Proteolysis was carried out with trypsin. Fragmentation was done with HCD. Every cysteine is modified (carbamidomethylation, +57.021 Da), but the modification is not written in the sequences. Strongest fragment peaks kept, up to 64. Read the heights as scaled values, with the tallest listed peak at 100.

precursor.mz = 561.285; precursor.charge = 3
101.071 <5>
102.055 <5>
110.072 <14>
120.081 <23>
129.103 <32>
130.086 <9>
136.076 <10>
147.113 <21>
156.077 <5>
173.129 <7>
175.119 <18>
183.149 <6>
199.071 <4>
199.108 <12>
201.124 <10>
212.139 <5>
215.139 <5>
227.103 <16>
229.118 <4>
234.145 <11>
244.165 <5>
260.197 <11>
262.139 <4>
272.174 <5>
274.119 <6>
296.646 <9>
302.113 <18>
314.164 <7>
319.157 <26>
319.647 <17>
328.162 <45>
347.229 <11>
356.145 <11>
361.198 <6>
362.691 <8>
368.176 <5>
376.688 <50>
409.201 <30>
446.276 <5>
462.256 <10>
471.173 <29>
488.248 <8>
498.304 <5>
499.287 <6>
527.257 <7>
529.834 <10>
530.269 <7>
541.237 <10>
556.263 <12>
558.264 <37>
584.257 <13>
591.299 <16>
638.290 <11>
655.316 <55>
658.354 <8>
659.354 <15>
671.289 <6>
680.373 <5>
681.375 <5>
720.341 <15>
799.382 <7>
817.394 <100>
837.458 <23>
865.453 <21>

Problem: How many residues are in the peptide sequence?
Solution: The peptide is 15 residues long.

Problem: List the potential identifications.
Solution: QSRGEPPLPEEDLSK, 90%; alternatively QSRGEPPLPEEDISK, 10%

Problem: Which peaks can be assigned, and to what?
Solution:
y_1: 147.113
y_2: 234.145
y_3: 347.229
y_4: 462.256
y_5: 591.299
y_6: 720.341
y_7: 817.394
y_7^2: 409.201
b_5: 558.264
b_6: 655.316
b_6^2: 328.162
b_7^2: 376.688
b_8: 865.453
y_1-18: 129.103
y_1-17: 130.086
y_7-18: 799.382
b_2-17: 199.071
b_5-17: 541.237
b_6-17: 638.290
b_6-18^2: 319.157
b_6-17^2: 319.647
b_7-17^2: 368.176
a_1: 101.071
a_5: 530.269
a_8: 837.458
internal LS-28: 173.129
internal EP-28: 199.108
internal LS: 201.124
internal EP: 227.103
internal DL: 229.118
internal PEE: 356.145
internal PEED: 471.173
internal PEEDL: 584.257
internal PEEDLS: 671.289
E immonium: 102.055

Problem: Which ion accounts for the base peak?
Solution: It is y_7 at m/z 817.394: the last 7 residues (PEEDLSK), charge 1+.

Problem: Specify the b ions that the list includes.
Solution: b5, b6, b7 and b8.

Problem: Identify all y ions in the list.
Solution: y1, y2, y3, y4, y5, y6 and y7.

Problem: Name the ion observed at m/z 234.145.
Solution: At m/z 234.145: y_2, corresponding to the last 2 residues (SK), charge 1+.